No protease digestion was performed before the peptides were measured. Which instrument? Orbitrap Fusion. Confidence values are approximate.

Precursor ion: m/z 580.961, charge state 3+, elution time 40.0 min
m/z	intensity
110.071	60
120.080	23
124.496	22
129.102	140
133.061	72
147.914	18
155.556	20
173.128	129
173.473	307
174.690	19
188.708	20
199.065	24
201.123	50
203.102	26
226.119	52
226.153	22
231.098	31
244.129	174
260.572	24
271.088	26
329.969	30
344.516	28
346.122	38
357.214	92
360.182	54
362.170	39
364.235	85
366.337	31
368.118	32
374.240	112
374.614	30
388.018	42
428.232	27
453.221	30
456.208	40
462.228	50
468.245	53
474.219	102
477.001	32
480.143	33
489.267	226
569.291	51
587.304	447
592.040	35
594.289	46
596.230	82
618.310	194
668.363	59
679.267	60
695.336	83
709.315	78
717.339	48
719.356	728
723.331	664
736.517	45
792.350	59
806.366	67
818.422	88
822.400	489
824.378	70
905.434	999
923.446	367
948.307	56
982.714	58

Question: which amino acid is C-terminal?
N, asparagine.

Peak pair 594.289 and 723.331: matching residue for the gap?
The spacing comes out at 129.042. That corresponds to glutamate (E), residue mass 129.043.

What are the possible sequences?
ILHDDEVTVTEDKIN (99%)

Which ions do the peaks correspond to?
133.061: y1
374.240: y3
489.267: y4
618.310: y5
719.356: y6
360.182: y6²⁺
818.422: y7
364.235: b3
594.289: b5
723.331: b6
362.170: b6²⁺
822.400: b7
923.446: b8
462.228: b8²⁺
357.214: y3-NH3
905.434: b8-H2O
453.221: b8-H2O²⁺
695.336: a6
173.128: internal VT-CO
201.123: internal VT
203.102: internal TE-CO
231.098: internal TE
244.129: internal DK
346.122: internal TED
368.118: internal HDD
474.219: internal TEDK
110.071: Imm-H

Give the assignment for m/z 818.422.
Peak m/z 818.422 -> y7: the last 7 residues (VTEDKIN), charge 1+.